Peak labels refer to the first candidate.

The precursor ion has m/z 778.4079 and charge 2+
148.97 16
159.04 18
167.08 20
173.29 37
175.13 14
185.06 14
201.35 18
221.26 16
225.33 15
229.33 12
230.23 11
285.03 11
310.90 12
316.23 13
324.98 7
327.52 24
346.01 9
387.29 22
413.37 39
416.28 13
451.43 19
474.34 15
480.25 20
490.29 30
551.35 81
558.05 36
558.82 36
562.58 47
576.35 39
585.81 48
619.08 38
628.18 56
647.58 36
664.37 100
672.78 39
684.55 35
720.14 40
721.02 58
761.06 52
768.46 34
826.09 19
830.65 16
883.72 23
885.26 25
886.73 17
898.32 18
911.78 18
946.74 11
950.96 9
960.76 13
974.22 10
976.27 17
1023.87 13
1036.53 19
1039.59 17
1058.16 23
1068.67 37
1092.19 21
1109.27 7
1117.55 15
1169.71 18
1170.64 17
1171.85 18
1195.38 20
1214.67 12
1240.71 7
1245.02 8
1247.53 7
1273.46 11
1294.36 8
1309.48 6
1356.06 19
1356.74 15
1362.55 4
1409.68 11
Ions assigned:
y1 175.13
y3 413.37
y9 1068.67
y10 1169.71
y10++ 585.81
y11 1240.71
b2 201.35
b3 316.23
b4 387.29
b9++ 451.43
b12 1245.02
a2 173.29
y7 or b9-H2O 883.72
y10 isotope 1170.64
Assignment: TVDATGKEVELTHR [firm]
Modifications: none | Chemical formula: C65H110N20O24 | Backbone bonds with an ion: 8 of 13 | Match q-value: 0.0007 | Protein: U4/U6 small nuclear ribonucleoprotein Prp3 (Prpf3, Q922U1) | Position in protein: 264-277 | Precursor neutral mass: 1554.801 Da | Order not shown by the fragments: T1-V2, G6-V9, E10-L11

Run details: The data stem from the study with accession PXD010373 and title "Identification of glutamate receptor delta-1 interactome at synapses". This sample is of Mus musculus origin. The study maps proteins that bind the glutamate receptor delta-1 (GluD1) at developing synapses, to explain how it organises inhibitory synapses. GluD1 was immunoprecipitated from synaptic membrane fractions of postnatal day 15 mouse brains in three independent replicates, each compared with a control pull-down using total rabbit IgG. Sample details: strain: Swiss; material: brain synaptic membrane fraction; time: postnatal day 15; extract: immunoprecipitation, on-bead tryptic digest. Digested with trypsin. The instrument in this experiment was Orbitrap Fusion Lumos; ions were fragmented by HCD. Fragment tolerance: 0.5 m/z.